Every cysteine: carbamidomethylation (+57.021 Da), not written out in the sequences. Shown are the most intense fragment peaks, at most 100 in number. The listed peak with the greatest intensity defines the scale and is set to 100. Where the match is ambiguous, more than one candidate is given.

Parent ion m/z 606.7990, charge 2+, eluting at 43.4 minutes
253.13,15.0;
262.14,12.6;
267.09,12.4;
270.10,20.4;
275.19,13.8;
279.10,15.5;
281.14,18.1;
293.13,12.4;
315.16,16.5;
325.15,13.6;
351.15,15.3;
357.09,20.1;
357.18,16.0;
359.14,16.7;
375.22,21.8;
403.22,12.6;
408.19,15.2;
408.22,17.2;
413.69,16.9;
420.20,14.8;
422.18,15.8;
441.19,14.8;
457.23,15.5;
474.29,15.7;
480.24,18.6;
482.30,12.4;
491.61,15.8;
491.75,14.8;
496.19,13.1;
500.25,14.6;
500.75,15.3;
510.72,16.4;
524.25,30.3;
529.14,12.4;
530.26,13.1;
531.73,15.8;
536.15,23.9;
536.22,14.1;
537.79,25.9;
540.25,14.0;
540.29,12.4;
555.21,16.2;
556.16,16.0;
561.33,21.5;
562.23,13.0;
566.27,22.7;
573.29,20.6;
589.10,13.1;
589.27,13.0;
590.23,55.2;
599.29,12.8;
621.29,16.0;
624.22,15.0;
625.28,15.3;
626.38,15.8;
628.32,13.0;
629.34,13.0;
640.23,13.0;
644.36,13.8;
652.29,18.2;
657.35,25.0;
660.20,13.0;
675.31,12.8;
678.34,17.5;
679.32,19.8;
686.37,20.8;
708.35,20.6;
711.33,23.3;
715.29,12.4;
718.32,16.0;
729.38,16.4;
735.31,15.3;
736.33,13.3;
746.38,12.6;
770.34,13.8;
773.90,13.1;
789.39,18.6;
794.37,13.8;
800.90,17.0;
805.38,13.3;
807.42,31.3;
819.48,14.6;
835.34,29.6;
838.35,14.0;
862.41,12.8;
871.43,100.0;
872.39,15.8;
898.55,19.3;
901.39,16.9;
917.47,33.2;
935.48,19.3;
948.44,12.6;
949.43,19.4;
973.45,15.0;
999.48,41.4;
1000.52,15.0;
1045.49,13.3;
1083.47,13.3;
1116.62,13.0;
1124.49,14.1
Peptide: VNQYM(+15.99)SVIDK
Assignment confidence: 90%
Mods: oxidation on M5
Elemental formula: C52H85N13O18S
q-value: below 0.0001
Precursor neutral mass: 1211.583 Da
Annotation: 262.14 y2; 325.15 b3-NH3; 375.22 y3; 474.29 y4; 500.25 y8^2; 500.75 y8^2 isotope; 561.33 y5; 675.31 b6-CH4SO; 708.35 y6; 807.42 y7-CH4SO; 871.43 y7; 935.48 y8-CH4SO; 999.48 y8

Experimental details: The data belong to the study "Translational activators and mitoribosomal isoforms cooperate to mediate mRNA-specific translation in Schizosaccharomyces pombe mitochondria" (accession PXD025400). Organism: Schizosaccharomyces pombe 927. Experimental condition: material: mitochondria; extract: anti-cMyc immunoprecipitate. Cleavage enzyme: trypsin. Measured on timsTOF Pro.